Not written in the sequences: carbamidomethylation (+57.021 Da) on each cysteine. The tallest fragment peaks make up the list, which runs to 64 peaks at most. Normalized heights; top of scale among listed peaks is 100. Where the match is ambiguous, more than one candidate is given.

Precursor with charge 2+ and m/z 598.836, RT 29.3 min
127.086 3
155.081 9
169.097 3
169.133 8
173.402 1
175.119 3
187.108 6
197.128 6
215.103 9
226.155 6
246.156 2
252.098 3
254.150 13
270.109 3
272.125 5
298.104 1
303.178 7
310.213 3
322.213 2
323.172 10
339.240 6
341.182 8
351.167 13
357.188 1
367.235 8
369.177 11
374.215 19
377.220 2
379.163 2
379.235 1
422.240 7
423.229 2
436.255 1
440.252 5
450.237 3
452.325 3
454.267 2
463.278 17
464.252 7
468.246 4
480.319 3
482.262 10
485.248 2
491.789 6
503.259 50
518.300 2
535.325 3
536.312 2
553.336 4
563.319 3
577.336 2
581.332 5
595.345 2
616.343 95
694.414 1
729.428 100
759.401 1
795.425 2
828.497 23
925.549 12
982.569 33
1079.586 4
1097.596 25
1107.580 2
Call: VDGPVLIEAGAR
Match probability: 0.99
Molecular formula: C52H89N15O17
Theoretical neutral mass: 1195.6561 Da
Explained intensity: 86%
Backbone bonds with an ion: 11 of 11
Protein: Glucose-1-phosphate thymidylyltransferase (rmlA, A0A0D8FY68)
Location: 253-264
Measured neutral mass: 1195.657 Da
Cleavage: one end was not made by the enzyme
Peaks accounted for:
127.086 3 int(GP-CO)
155.081 9 int(GP)
169.097 3 ?
169.133 8 int(PV-CO)
173.402 1 ?
175.119 3 y1
187.108 6 a2
197.128 6 int(PV)
215.103 9 b2
226.155 6 ?
246.156 2 y2
252.098 3 ?
254.150 13 int(GPV)
270.109 3 int(DGP)
272.125 5 b3
298.104 1 ?
303.178 7 y3
310.213 3 int(PVL)
322.213 2 ?
323.172 10 ?
339.240 6 ?
341.182 8 a4
351.167 13 b4-H2O
357.188 1 y4-NH3
367.235 8 int(GPVL)
369.177 11 b4
374.215 19 y4
377.220 2 ?
379.163 2 ?
379.235 1 ?
422.240 7 ?
423.229 2 ?
436.255 1 ?
440.252 5 a5
450.237 3 b5-H2O
452.325 3 ?
454.267 2 y9-H2O 2+
463.278 17 y9 2+
464.252 7 ?
468.246 4 b5
480.319 3 ?
482.262 10 ?
485.248 2 y5-H2O
491.789 6 y10 2+
503.259 50 y5
518.300 2 ?
535.325 3 ?
536.312 2 ?
553.336 4 a6
563.319 3 b6-H2O
577.336 2 ?
581.332 5 b6
595.345 2 ?
616.343 95 y6
694.414 1 b7
729.428 100 y7
759.401 1 ?
795.425 2 ?
828.497 23 y8
925.549 12 y9
982.569 33 y10
1079.586 4 y11-H2O
1097.596 25 y11
1107.580 2 ?

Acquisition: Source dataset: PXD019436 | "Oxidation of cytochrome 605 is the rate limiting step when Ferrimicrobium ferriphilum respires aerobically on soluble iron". The specimen is from Ferrimicrobium acidiphilum DSM 19497. Conditions of this sample: run type: fraction series; strain: DSM 19497; material: cells; fraction: basic reverse phase fraction 06. Protein digestion was performed with trypsin. Note that the data were acquired on Orbitrap Fusion with HCD fragmentation.